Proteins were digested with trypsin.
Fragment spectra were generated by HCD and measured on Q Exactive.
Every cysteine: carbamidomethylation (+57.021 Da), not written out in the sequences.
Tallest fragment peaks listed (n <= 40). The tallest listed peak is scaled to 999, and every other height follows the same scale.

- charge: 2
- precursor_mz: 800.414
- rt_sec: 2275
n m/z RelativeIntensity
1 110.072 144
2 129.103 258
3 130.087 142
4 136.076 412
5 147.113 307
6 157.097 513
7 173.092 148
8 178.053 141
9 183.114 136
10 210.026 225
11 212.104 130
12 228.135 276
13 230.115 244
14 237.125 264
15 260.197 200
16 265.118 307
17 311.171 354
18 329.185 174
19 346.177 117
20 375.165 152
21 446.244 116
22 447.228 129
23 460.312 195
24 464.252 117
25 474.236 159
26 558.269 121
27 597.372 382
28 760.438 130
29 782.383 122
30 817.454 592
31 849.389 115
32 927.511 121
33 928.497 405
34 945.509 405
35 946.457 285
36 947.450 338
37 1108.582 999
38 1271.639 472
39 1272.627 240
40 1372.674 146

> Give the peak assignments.
110.07,Imm-H
129.10,a2
130.09,y1-NH3
136.08,Imm-Y
147.11,y1
157.10,b2
173.09,internal-AT
212.10,internal-GAT-H2O
228.14,b3
230.12,internal-GAT
237.13,internal-TY-CO
260.20,y2
265.12,internal-TY
311.17,b4-H2O
329.19,b4
460.31,y4
464.25,y8-H2O^2
474.24,b5-H2O
597.37,y5
760.44,y6
817.45,y7
927.51,y8-H2O
928.50,y8-NH3
945.51,y8
1108.58,y9
1271.64,y10
1372.67,y11

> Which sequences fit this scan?
VGATYYQGYHTVLK (99%)

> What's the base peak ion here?
m/z: 1108.582 | Ion: y9 | Description: the last 9 residues (YQGYHTVLK), charge 1+